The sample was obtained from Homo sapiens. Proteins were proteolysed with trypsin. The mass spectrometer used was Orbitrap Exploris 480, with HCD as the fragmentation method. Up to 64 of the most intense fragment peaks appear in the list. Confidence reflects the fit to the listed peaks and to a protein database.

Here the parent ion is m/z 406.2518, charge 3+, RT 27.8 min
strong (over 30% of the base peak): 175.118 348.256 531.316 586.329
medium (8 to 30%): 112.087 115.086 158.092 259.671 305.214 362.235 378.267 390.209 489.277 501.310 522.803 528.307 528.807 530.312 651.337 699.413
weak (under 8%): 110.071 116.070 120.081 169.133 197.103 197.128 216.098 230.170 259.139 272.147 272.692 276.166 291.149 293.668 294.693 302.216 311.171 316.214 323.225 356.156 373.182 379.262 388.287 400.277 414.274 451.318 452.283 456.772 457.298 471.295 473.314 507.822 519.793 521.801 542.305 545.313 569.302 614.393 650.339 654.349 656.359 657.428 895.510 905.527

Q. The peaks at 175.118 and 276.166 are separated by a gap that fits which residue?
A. Difference 101.048, in line with threonine (T) (residue mass 101.048).

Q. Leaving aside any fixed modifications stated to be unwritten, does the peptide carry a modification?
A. Yes. Mods: a TMTpro tag on the N-terminus.

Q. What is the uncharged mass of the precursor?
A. A neutral mass of 1215.734 Da follows from (m/z − 1.00728) × 3.

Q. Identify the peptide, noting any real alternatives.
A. [TMTpro]-GRIPVNTR
Assignment confidence: secure, 99%
Other candidates: none

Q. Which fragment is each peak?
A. [(586.329, "y5"), (175.118, "y1"), (305.214, "whole tag"), (259.671, "b2^2"), (699.413, "y6"), (501.310, "b2-17"), (362.235, "b1"), (158.092, "y1-17"), (112.087, "Imm-R-17"), (489.277, "y4"), (390.209, "y3"), (293.668, "y5^2"), (316.214, "b3^2"), (471.295, "b6^2"), (373.182, "y3-17"), (614.393, "b3-17"), (259.139, "y2-17"), (569.302, "y5-17"), (311.171, "internal PVN"), (414.274, "b5^2"), (276.166, "y2")]